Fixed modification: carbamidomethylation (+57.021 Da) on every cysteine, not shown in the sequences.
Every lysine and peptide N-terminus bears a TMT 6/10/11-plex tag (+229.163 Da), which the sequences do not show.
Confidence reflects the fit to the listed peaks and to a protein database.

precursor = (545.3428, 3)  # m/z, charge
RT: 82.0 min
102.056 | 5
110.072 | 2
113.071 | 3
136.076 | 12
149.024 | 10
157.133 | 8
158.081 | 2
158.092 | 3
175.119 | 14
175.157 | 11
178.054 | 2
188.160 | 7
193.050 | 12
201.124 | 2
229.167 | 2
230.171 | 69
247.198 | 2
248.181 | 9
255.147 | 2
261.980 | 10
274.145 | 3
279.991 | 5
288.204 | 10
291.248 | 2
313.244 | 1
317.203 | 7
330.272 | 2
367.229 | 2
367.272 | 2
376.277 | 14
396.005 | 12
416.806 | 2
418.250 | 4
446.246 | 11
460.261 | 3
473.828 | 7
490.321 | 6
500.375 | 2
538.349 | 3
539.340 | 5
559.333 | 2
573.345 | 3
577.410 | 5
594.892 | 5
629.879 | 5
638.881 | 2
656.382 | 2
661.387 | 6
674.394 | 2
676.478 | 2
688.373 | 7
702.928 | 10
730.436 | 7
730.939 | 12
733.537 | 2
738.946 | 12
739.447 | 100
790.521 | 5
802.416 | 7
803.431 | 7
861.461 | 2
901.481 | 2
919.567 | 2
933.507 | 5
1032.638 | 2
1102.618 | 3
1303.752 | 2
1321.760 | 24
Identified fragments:
- 376.277: y1+ +K
- 733.537: y2+ +K
- 367.272: y2++
- 416.806: y3++ +V
- 473.828: y4++ +N
- 538.349: y5++ +E
- 594.892: y6++ +I
- 317.203: b1+ +S
- 446.246: b2+ +E
- 559.333: b3+ +I
- 688.373: b4+ +E
- 802.416: b5+ +N
- 901.481: b6+ +V
- 629.879: b7++ +K
- 418.250: a2+
- 539.340: prec-H2O+++
- 102.056: imm(E)
- 230.171: cleaved tag
Match: SEIENVKK
Confidence in the match: 99%
Other possibilities: none
Elemental formula: C64[13C]12H131N14[15N]3O21
Calculated monoisotopic mass: 1633.0019 Da
Precursor mass error: +2.9 ppm
Intensity explained: 30%
Bonds covered: 7 of 7
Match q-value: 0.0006
Stretches of unproven order: none

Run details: The proteins had been digested by trypsin. Analysis was carried out on Q Exactive HF.